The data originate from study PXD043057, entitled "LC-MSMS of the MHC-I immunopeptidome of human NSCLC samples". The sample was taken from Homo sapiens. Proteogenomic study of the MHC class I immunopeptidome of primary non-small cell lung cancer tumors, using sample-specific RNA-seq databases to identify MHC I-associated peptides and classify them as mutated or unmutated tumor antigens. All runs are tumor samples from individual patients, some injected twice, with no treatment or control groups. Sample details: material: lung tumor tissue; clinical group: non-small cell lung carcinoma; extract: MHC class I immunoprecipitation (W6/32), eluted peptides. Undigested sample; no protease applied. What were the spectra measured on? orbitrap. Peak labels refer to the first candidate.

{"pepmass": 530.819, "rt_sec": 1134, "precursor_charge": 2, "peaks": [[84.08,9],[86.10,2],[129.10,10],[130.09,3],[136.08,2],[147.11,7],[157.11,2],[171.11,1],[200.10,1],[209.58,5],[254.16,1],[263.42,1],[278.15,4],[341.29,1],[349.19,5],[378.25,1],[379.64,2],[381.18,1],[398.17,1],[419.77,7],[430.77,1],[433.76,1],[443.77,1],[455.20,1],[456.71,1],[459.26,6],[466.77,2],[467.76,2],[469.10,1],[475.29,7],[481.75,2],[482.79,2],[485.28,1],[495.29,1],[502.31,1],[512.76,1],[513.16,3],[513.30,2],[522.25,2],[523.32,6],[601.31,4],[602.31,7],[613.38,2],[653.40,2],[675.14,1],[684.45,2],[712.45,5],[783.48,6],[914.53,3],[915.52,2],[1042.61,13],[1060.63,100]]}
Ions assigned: imm(K-NH3) 84.08, imm(L/I) 86.10, y1-H2O 129.10, y1-NH3 130.09, y1 147.11, y2 278.15, y3 349.19, b4 485.28, b5 613.38, a6 684.45, b6 712.45, b7 783.48, b8 914.53, precursor 1060.63
Best candidate: RTLNKVAMK - 99%
Mods: none | Chemical formula: C45H85N15O12S | Explained intensity: 61% | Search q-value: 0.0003